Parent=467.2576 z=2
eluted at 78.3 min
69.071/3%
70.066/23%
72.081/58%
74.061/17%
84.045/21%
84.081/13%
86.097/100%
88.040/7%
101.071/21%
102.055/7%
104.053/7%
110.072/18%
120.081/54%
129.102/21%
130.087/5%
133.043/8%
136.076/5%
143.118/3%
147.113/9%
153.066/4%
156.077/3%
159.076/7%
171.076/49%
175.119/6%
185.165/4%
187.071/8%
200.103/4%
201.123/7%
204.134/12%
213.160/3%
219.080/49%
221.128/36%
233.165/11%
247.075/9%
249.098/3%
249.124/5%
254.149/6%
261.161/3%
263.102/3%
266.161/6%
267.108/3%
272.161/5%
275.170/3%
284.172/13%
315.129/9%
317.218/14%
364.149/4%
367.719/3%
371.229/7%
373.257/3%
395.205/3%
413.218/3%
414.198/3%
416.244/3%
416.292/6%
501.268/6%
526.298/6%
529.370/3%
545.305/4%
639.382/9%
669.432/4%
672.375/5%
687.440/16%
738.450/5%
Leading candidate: DMGTIVLGK 99%
Modifications: none
Formula: C40H72N10O13S
Share of listed intensity explained: 46%
Backbone bonds with an ion: 5 of 8
Protein: Tr-type G domain-containing protein (NEMVEDRAFT_v1g85083, A7RKR5)
Position in protein: 269-277
Stretches of unproven order: D1-M2, G3-T4, I5-V6
Annotated peaks: 86.097 [immonium L/I] | 72.081 [immonium V] | 219.080 [a2] | 129.102 [y1-H2O] | 74.061 [immonium T] | 687.440 [y7] | 317.218 [y3] | 84.081 [immonium K-NH3] | 204.134 [y2] | 147.113 [y1] | 247.075 [b2] | 88.040 [a1] | 371.229 [int. GTIV] | 104.053 [immonium M] | 254.149 [int. GTI-H2O] | 130.087 [y1-NH3] | 272.161 [int. GTI] | 669.432 [y7-H2O] | 529.370 [y5]

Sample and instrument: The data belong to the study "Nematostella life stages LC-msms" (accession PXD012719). Sample: Nematostella vectensis. Proteins were digested with trypsin. The fragmentation method was HCD, and the measurements were made on Q Exactive.